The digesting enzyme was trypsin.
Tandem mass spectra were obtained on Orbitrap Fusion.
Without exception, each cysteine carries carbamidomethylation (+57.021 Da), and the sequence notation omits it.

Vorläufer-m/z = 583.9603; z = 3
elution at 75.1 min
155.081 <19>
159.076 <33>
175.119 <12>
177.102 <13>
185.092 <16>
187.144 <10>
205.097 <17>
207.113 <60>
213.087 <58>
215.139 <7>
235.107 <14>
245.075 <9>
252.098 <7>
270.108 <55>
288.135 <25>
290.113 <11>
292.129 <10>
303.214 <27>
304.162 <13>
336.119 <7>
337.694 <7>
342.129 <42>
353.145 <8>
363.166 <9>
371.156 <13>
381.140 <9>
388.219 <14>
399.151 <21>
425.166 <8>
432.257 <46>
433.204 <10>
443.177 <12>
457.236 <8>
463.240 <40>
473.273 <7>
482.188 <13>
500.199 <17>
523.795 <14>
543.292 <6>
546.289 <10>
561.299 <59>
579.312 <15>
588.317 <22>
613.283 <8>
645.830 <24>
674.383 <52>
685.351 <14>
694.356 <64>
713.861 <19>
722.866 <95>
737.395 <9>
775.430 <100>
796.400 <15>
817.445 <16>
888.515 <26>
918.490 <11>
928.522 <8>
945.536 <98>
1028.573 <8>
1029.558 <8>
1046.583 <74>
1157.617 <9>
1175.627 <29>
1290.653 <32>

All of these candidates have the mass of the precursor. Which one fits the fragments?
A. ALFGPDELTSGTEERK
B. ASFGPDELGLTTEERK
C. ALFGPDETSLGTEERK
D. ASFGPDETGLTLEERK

It's D: ASFGPDETGLTLEERK. b and y ions matched to peaks: 3 for A, 14 for B, 3 for C and 21 for D.

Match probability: 99%
Annotation: 155.081 = int(GP); 159.076 = b2+; 177.102 = int(FG-CO); 185.092 = int(PD-CO); 187.144 = int(LT-CO); 205.097 = int(FG); 207.113 = int(SF-CO); 213.087 = int(PD); 215.139 = int(LT); 235.107 = int(SF); 245.075 = int(DE); 270.108 = int(GPD); 288.135 = b3-H2O+; 292.129 = int(SFG); 303.214 = y2+; 337.694 = y5++; 342.129 = int(PDE); 363.166 = b4+; 388.219 = y6++; 399.151 = int(GPDE); 432.257 = y3+; 443.177 = int(PDET); 473.273 = y8++; 500.199 = int(PDETG); 523.795 = y9++; 543.292 = y4-H2O+; 561.299 = y4+; 579.312 = y10-H2O++; 588.317 = y10++; 613.283 = int(PDETGL); 645.830 = y11++; 674.383 = y5+; 685.351 = y12-H2O++; 694.356 = y12++; 713.861 = y13-H2O++; 722.866 = y13++; 775.430 = y6+; 796.400 = y14++; 888.515 = y7+; 945.536 = y8+; 1028.573 = y9-H2O+; 1029.558 = y9-NH3+; 1046.583 = y9+; 1157.617 = y10-H2O+; 1175.627 = y10+; 1290.653 = y11+